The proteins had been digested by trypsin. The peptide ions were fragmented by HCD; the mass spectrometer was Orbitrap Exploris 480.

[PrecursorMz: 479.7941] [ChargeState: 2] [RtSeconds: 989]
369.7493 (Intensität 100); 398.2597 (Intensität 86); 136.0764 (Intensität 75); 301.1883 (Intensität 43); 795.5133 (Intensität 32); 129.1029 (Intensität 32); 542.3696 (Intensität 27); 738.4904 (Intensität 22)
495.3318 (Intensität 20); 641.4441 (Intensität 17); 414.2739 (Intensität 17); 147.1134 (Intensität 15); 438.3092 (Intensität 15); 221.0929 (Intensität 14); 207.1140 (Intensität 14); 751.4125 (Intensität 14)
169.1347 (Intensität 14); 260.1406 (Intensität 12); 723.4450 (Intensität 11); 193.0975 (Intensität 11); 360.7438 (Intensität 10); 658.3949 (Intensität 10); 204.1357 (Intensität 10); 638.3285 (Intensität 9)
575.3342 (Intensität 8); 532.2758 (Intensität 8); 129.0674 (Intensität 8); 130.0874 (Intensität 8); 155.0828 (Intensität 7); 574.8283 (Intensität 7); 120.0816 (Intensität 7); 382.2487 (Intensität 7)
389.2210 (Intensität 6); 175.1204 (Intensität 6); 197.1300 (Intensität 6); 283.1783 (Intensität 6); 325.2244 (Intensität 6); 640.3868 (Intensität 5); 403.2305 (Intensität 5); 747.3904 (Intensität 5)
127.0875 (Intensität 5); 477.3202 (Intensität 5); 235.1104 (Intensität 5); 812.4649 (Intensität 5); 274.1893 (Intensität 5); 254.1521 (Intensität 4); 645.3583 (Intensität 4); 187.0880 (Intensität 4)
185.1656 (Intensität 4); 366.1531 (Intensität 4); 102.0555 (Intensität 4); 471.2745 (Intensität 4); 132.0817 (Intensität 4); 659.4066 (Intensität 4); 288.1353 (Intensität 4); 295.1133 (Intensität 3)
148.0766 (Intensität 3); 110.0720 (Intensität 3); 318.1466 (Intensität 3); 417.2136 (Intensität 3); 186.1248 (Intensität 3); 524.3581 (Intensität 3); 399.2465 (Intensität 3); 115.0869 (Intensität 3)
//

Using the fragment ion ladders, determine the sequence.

Neutral mass 957.574 Da (precursor m/z 479.7941, 2+).

y series (read from the C-terminus; start 19.018, water plus a proton):
y1 147.1134: +128.0956 = K
y2 204.1357: +57.0223 = G
y3 301.1883: +97.0526 = P
y4 414.2739: +113.0856 = L/I
y5 542.3696: +128.0957 = K
y7 738.4904: +196.1208 = a gap that could be P + V
y8 795.5133: +57.0229 = G
The last y ion falls 163.07 short of MH+, which corresponds to Y

The b series goes from the N-terminus, and its starting value is a proton (1.007):
b2 221.0929: +220.0856 = a gap that could be G + Y
b3 318.1466: +97.0537 = P
b4 417.2136: +99.0670 = V
b6 658.3949: +241.1813 = a gap that could be K + L/I
b8 812.4649: +154.0700 = a gap that could be G + P
The gap from the last b ion to the whole peptide (MH+, less water) is 128.11, which corresponds to K

Result: YGPVKLPGK, 957.565 Da (calculated). The mass differences alone cannot distinguish L from I.

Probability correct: 99%
What each peak is: int(GP-28) 127.0875, y1-18 129.1029, y1-17 130.0874, imm(Y) 136.0764, y1 147.1134, int(GP) 155.0828, int(PV-28) 169.1347, y2-18 186.1248, a2 193.0975, int(PV) 197.1300, y2 204.1357, b2 221.0929, int(GPV) 254.1521, y3-18 283.1783, y3 301.1883, b3 318.1466, int(PVK) 325.2244, y7^2+ 369.7493, int(GPVK) 382.2487, a4 389.2210, y8^2+ 398.2597, y4 414.2739, b4 417.2136, int(PVKL) 438.3092, prec-17^2+ 471.2745, y5 542.3696, b6-18 640.3868, b6 658.3949, y7 738.4904, y8 795.5133, b8 812.4649